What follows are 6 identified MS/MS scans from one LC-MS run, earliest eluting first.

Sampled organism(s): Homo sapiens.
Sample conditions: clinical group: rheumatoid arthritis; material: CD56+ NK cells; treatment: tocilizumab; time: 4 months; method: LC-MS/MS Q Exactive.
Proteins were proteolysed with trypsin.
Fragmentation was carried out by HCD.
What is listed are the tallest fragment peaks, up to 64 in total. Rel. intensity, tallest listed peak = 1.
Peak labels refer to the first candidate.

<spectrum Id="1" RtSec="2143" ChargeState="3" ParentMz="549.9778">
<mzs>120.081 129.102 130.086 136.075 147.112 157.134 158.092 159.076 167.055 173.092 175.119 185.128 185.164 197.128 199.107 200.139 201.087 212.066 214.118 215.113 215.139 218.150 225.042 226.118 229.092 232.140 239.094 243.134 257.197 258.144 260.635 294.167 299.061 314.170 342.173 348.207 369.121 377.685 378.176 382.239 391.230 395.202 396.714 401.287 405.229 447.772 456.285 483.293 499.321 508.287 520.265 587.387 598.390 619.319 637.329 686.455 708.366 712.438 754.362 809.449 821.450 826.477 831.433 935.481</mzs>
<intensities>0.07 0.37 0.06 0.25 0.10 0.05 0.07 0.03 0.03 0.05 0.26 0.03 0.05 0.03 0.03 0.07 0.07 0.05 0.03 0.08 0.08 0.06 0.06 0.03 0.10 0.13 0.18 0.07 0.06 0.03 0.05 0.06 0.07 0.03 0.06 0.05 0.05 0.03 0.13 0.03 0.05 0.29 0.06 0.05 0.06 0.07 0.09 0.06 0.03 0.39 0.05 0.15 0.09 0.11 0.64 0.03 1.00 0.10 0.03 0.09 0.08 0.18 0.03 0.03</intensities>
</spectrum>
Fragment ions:
ion	m/z
b2 2+	129.102
imm(Y)	136.075
int(LA-CO)	157.134
y1-NH3	158.092
int(AE-CO)	173.092
y1	175.119
int(LA)	185.128
int(AE)	201.087
int(VN)	214.118
y2-NH3	215.113
int(EL-CO)	215.139
int(NN)	229.092
y2	232.140
int(EL)	243.134
b2	257.197
int(KE)	258.144
int(LAE)	314.170
b6-NH3 2+	348.207
y3-NH3	378.176
y3	395.202
b7-NH3 2+	405.229
b4	499.321
y4	508.287
b5	598.390
y5-H2O	619.319
y5	637.329
y6	708.366
b6	712.438
b7-NH3	809.449
y7	821.450
b7	826.477
ID: KKELVNNLAEIYGR isolated at M+1
Chance of being right: 0.90
Formula: C73H123N21O22
Cleavages seen: 11 of 13
From protein: EH domain-containing protein 3 (EHD3, Q9NZN3)
Location: 328-341
Protein's organism: Homo sapiens

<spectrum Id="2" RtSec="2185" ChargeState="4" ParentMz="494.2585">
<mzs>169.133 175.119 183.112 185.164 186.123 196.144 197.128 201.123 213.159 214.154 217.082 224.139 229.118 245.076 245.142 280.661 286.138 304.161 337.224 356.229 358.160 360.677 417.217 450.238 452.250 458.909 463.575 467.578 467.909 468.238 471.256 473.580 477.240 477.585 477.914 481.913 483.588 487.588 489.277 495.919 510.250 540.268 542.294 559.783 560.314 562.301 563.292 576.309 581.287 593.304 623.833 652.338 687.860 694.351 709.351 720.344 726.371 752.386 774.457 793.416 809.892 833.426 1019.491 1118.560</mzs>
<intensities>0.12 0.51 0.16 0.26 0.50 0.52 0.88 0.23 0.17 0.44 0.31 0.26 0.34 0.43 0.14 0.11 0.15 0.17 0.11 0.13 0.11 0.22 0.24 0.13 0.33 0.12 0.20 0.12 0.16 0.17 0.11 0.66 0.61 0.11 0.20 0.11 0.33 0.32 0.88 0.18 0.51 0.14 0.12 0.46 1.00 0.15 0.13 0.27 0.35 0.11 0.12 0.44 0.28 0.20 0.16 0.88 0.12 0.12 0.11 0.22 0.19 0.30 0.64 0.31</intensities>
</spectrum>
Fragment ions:
ion	m/z
y1	175.119
int(GK)	186.123
int(LD-CO)	201.123
a2	214.154
int(DE-CO)	217.082
b2-H2O	224.139
int(LD)	229.118
int(DE)	245.076
y4 2+	245.142
y5 2+	280.661
int(VGE)	286.138
y2	304.161
b3-H2O	337.224
int(AGKV)	356.229
int(LDE)	358.160
y6 2+	360.677
y7 2+	417.217
b4-H2O	452.250
y13 3+	458.909
y4	489.277
y9 2+	510.250
y15 3+	540.268
y10 2+	559.783
y5	560.314
b5-H2O	581.287
y11 2+	623.833
y12 2+	652.338
y13 2+	687.860
b7-H2O	709.351
y6	720.344
y14 2+	752.386
y15 2+	809.892
y7	833.426
y9	1019.491
y10	1118.560
ID: QILDEAGKVGELC(+57.02)AGKER isolated at M+1
Chance of being right: 0.90
Formula: C82H141N25O29S
Cleavages seen: 13 of 17
From protein: Vinculin (VCL, P18206)
Location: 301-318
Protein's organism: Homo sapiens

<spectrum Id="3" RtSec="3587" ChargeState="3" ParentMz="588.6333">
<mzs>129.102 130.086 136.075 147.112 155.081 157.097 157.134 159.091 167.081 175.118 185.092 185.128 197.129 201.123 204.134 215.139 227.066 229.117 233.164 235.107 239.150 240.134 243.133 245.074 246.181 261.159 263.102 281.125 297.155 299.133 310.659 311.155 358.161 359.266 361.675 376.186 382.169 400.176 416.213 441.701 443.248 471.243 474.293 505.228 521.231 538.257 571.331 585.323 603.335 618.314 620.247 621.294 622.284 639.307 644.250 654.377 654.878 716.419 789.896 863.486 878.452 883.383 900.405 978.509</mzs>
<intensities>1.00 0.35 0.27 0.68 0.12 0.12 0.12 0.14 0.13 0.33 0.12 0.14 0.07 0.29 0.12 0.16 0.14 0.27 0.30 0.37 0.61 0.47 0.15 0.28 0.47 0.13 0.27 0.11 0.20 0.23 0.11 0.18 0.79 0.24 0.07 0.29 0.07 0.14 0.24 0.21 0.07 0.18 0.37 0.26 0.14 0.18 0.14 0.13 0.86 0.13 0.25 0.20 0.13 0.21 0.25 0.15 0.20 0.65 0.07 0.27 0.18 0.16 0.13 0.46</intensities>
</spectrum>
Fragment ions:
ion	m/z
y1-H2O	129.102
y1-NH3	130.086
y1	147.112
b2-H2O	239.150
b2-NH3	240.134
y2	246.181
int(PSN-H2O)	281.125
int(PSN)	299.133
int(IED)	358.161
y3	359.266
int(DFI)	376.186
b8-H2O 2+	441.701
int(IEDI)	471.243
y4	474.293
int(EDFI)	505.228
b5-NH3	538.257
y5-H2O	585.323
y5	603.335
b6-NH3	639.307
int(PSNTED)	644.250
y6	716.419
y7	863.486
b8-NH3	883.383
b8	900.405
y8	978.509
ID: QKPSNTEDFIEDIVK isolated at M+1
Chance of being right: 0.90
Formula: C77H123N19O28
Cleavages seen: 8 of 14
From protein: ATP-dependent DNA helicase Q1 (RECQL, P46063)
Location: 292-306
Protein's organism: Homo sapiens

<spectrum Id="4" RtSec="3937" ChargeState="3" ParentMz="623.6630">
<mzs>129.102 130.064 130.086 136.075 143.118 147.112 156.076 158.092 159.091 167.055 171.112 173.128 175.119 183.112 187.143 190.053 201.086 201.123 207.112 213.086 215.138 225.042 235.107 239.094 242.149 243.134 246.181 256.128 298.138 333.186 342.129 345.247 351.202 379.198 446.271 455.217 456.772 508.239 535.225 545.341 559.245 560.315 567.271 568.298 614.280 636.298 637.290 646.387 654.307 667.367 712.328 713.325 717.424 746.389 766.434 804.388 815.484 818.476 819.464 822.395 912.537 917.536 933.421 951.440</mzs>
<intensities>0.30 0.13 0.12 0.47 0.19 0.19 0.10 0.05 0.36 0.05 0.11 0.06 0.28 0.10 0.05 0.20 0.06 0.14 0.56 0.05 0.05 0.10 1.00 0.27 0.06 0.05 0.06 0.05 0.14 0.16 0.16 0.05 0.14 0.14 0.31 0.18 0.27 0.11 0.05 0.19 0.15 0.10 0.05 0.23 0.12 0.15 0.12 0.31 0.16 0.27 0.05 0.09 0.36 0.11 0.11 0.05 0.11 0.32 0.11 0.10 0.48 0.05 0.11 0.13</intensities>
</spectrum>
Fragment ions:
ion	m/z
y1-NH3	158.092
y1	175.119
int(EPA)	298.138
y3	333.186
b4-NH3	379.198
y4	446.271
b5-NH3	508.239
y5	545.341
b6-H2O	636.298
y6	646.387
b6	654.307
y7	717.424
b8-H2O	804.388
y8	818.476
b8	822.395
y9	917.536
b9-H2O	933.421
b9	951.440
ID: QPAVEEPAEVTATVLASR isolated at M+1
Chance of being right: 0.90
Formula: C80H134N22O29
Cleavages seen: 10 of 17
From protein: Intercellular adhesion molecule 3 (ICAM3, P32942)
Location: 164-181
Protein's organism: Homo sapiens

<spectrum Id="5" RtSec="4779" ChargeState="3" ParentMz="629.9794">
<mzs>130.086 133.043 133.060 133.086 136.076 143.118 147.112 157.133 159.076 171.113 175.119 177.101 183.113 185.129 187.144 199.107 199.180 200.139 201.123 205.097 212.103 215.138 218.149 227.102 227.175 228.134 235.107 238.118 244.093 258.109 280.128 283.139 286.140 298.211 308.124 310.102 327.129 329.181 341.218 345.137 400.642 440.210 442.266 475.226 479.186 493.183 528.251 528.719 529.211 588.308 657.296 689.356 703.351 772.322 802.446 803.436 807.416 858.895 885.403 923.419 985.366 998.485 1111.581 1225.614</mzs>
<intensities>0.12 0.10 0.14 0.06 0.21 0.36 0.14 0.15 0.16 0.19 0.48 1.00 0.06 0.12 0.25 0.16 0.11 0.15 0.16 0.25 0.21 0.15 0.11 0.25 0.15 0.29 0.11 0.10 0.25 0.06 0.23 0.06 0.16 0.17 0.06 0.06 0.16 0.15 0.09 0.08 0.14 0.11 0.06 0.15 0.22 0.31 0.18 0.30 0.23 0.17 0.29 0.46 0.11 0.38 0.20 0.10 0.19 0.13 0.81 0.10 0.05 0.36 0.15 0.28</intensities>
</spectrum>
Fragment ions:
ion	m/z
y1	175.119
a2	177.101
b2	205.097
int(DQT-H2O)	327.129
int(TIN)	329.181
int(INL)	341.218
int(DQT)	345.137
int(TINL)	442.266
y4	528.251
y5	657.296
y6	772.322
y7	885.403
y8	998.485
y9	1111.581
y10	1225.614
ID: GFDQTINLILDESHER isolated at M+1
Chance of being right: 0.90
Formula: C81H127N23O29
Cleavages seen: 9 of 15
From protein: U6 snRNA-associated Sm-like protein LSm8 (LSM8, O95777)
Location: 29-44
Protein's organism: Homo sapiens

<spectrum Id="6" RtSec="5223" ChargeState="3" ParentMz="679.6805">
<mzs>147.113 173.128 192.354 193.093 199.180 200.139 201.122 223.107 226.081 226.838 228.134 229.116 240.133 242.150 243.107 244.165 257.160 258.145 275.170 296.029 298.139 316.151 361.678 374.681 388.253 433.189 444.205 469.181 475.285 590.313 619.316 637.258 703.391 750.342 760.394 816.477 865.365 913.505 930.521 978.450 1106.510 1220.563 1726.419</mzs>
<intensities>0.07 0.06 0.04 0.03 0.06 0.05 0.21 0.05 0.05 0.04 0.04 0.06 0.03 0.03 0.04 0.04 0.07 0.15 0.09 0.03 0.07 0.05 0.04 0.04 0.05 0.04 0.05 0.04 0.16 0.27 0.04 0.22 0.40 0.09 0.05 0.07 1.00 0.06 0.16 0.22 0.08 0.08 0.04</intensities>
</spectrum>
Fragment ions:
ion	m/z
y1	147.113
int(SL-CO)	173.128
int(NL-CO)	200.139
int(SL)	201.122
a2	223.107
int(NL)	228.134
int(DI)	229.116
int(LQ)	242.150
int(QN)	243.107
y2-H2O	257.160
y2-NH3	258.145
y2	275.170
int(IDS-H2O)	298.139
int(IDS)	316.151
y3	388.253
b7 2+	433.189
int(DSLQ)	444.205
y4	475.285
y5	590.313
b5	637.258
y6	703.391
b6	750.342
y7	816.477
b7	865.365
y8-NH3	913.505
y8	930.521
b8	978.450
b9	1106.510
b10	1220.563
ID: SYRDDIDLQNLIDSLQK isolated at M+1
Chance of being right: 0.90
Formula: C87H142N24O32
Cleavages seen: 12 of 16
From protein: Tetraspanin-14 (TSPAN14, Q8NG11)
Location: 133-149
Protein's organism: Homo sapiens